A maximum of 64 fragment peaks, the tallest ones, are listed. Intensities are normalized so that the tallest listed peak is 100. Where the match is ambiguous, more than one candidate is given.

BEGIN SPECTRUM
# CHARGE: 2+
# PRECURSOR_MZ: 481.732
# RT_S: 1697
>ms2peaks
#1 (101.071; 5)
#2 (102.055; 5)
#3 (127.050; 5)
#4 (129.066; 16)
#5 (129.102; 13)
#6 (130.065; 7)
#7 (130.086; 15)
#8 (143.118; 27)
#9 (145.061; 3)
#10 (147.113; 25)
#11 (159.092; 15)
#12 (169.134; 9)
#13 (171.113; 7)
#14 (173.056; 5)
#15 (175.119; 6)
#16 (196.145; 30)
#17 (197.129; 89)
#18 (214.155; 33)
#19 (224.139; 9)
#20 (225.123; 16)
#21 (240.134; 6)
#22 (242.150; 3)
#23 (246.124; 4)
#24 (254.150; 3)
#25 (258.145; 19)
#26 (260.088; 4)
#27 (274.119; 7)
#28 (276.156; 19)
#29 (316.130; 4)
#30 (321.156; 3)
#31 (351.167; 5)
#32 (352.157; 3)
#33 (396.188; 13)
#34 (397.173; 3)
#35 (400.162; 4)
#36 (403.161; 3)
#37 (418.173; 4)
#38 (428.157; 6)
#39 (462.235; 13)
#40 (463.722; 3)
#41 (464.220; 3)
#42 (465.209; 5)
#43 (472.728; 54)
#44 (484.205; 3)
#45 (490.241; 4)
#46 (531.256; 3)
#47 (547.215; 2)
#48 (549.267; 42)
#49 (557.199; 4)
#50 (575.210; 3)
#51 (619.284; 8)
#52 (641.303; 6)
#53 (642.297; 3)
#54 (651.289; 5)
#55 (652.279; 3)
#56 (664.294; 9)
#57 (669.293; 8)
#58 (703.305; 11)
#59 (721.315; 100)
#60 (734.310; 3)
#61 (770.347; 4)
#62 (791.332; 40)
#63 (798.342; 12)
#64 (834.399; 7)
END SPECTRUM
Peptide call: QIGDSWEK
Reliability: near certain, 99%
Competing matches: none
Modifications: none | Formula: C42H63N11O15 | Backbone bonds with an ion: 7 of 7 | Protein: Fibronectin (FN1, P02751) | Species: Homo sapiens | Cleavage: one end was not made by the enzyme
Annotated peaks: 147.113 y1, 276.156 y2, 462.235 y3, 549.267 y4, 664.294 y5, 721.315 y6, 834.399 y7, 242.150 b2, 129.102 y1-H2O, 130.086 y1-NH3, 258.145 y2-H2O, 531.256 y4-H2O, 703.305 y6-H2O, 352.157 y6-H2O++, 224.139 b2-H2O, 225.123 b2-NH3, 396.188 b4-H2O, 397.173 b4-NH3, 484.205 b5-NH3, 669.293 b6-H2O, 798.342 b7-H2O, 101.071 a1, 214.155 a2, 472.728 parent-H2O++, 143.118 int IG-CO, 145.061 int GD-CO, 171.113 int IG, 173.056 int GD, 246.124 int SW-CO, 260.088 int GDS, 274.119 int SW, 316.130 int WE, 403.161 int SWE, 102.055 E immonium, 159.092 W immonium

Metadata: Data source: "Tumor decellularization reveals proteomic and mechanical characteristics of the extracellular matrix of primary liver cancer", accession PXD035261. Sample origin: Homo sapiens. The study characterizes the extracellular matrix of primary liver cancers (hepatocellular carcinoma and cholangiocarcinoma) by decellularizing tumor and adjacent liver tissue and profiling the matrix proteome, alongside mechanical testing. Tumor and adjacent non-tumor matrix scaffolds from patients were analyzed by label-free proteomics, some with repeat injections. The proteins were cleaved with trypsin. Fragmentation was carried out by HCD, with Orbitrap Fusion Lumos as the instrument.